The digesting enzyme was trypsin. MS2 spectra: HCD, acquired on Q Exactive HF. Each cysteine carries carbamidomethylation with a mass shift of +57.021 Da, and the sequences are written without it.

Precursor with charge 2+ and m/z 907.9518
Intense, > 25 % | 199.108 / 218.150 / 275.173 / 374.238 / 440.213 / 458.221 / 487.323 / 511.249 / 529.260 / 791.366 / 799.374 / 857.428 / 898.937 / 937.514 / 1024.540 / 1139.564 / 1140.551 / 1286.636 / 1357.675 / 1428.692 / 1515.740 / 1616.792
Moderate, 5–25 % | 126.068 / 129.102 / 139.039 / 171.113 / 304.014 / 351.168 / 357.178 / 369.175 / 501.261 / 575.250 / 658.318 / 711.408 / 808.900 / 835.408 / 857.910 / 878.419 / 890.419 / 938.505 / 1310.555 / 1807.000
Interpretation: TPTSAAFDSPESHIGVAK
How sure: 99%
Modifications: none
Formula: C79H123N21O28
Calculated monoisotopic mass: 1813.8846 Da
Error: +2.4 ppm
Intensity explained: 81%
Observed mass: 1813.889 Da
Order not shown by the fragments: P10-E11, S12-H13, G15-V16, A17-K18
Peaks accounted for:
- 218.150: y2
- 374.238: y4
- 487.323: y5
- 711.408: y7
- 937.514: y9
- 1024.540: y10
- 1139.564: y11
- 1286.636: y12
- 1357.675: y13
- 1428.692: y14
- 1515.740: y15
- 1616.792: y16
- 808.900: y16²⁺
- 857.428: y17²⁺
- 199.108: b2
- 458.221: b5
- 529.260: b6
- 791.366: b8
- 799.374: b16²⁺
- 129.102: y1-H2O
- 369.175: b4-H2O
- 440.213: b5-H2O
- 511.249: b6-H2O
- 658.318: b7-H2O
- 1310.555: b13-H2O
- 171.113: a2
- 898.937: parent-H2O²⁺
- 357.178: internal-PTSA